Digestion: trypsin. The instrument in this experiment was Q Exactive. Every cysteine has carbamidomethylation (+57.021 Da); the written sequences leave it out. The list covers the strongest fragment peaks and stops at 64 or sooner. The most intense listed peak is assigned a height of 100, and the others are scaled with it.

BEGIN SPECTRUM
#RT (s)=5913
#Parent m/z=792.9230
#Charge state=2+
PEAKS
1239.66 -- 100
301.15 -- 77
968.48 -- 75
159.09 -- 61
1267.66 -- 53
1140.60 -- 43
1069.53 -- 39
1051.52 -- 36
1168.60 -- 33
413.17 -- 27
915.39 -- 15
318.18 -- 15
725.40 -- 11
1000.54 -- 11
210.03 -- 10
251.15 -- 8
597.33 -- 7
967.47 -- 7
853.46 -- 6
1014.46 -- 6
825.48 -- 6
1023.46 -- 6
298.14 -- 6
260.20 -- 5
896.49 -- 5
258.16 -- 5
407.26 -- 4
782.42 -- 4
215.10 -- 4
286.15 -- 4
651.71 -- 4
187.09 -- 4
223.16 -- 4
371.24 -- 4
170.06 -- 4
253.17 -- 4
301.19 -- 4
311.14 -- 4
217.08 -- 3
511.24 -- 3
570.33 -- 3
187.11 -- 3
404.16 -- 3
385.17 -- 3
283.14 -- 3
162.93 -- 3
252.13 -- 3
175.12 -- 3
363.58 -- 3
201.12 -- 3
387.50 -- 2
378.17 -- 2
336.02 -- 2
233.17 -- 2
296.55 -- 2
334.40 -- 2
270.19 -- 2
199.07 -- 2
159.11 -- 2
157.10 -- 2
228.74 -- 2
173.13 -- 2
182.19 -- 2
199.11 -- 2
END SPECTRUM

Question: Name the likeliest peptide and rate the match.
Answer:
- LRTPEQGADTVVWL: 99%

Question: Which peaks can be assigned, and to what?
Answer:
mz,ion
159.09,immonium W
173.13,TV-CO internal
199.07,DT-H2O internal
199.11,TP internal
201.12,TV internal
217.08,DT internal
253.17,b2-NH3
258.16,VW-CO internal
270.19,b2
286.15,VW internal
318.18,y2
371.24,b3
597.33,b5
725.40,b6
782.42,b7
853.46,b8
968.48,b9
1051.52,b10-H2O
1069.53,b10
1140.60,a11
1168.60,b11
1267.66,b12

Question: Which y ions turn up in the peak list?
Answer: y2.

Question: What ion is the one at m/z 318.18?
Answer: mz=318.18; ion=y2; description=the last 2 residues (WL), charge 1+